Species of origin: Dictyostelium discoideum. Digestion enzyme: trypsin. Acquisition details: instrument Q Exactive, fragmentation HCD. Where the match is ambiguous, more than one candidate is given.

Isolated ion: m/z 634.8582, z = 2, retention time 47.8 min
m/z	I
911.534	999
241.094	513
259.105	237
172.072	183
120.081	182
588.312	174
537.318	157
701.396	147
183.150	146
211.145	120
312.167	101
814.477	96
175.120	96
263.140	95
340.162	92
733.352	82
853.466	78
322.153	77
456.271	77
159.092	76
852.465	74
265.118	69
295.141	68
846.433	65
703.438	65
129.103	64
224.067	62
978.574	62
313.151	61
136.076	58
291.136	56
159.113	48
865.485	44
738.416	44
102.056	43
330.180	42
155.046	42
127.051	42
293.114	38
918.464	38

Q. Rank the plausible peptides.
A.
1. GNSVPLLGEINR [99%]

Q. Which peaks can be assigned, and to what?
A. 102.056 imm. E; 155.046 b2-NH3; 172.072 b2; 175.120 y1; 183.150 int. PL-CO; 211.145 int. PL; 241.094 b3-H2O; 259.105 b3; 340.162 b4-H2O; 456.271 y8++; 588.312 y5; 701.396 y6; 738.416 b8; 814.477 y7; 911.534 y8